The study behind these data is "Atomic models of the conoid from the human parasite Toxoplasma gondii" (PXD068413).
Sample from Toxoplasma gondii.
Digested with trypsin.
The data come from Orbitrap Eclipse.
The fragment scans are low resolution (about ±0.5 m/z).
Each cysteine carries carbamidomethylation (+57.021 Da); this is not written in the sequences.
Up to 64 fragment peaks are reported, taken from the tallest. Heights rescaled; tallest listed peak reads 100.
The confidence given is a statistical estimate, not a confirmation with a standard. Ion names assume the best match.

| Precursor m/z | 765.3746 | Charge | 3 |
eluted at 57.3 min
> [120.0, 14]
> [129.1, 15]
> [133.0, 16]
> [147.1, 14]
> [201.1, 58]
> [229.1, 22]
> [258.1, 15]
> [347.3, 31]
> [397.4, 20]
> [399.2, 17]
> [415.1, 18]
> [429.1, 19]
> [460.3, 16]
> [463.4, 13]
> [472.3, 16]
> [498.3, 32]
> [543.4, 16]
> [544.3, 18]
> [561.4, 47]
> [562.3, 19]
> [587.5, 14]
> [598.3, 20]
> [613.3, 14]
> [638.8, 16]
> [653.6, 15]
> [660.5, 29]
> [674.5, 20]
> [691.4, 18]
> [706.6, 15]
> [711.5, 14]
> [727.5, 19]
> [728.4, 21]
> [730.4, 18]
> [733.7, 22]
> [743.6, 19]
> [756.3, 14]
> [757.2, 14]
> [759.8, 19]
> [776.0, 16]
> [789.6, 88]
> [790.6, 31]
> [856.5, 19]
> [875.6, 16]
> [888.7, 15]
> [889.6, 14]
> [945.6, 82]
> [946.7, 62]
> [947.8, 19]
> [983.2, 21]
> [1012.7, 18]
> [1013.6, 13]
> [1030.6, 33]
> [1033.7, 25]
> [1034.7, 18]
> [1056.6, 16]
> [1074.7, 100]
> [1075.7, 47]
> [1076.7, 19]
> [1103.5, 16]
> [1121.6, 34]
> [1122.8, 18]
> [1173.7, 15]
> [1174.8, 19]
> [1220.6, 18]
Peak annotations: y1+ +K (147.1) | y3+ +AE (347.3) | y4+ +L (460.3) | y5+ +T (561.4) | y6+ +V (660.5) | y7+ +E (789.6) | y8+ +V (888.7) | y9+ +G (945.6) | y11+ +VE (1173.7) | y11++ (587.5) | y16++ (875.6) | y18++ +SK (983.2) | y19++ +T (1033.7) | b2+ +EV (229.1) | b10+ (1121.6) | b11+ +V (1220.6) | y5-H2O+ (543.4) | y10-H2O+ (1056.6) | b6-H2O+ (598.3) | b7-H2O+ (727.5) | b7-NH3+ (728.4) | b8-H2O+ (856.5) | b10-H2O+ (1103.5) | a2+ (201.1) | b20++ or y10+ (1074.7) | precursor-H2O+++ (759.8) | y5+ M+1 (562.3) | y7+ M+1 (790.6) | y9+ M+1 (946.7) | b10+ M+1 (1122.8)
Potential peptides:
1. EVTSKAEESCVEGVEVTLAEK (99%)
Chemical formula: C95H160N24O39S; Intensity explained: 59%; Measured neutral mass: 2293.102 Da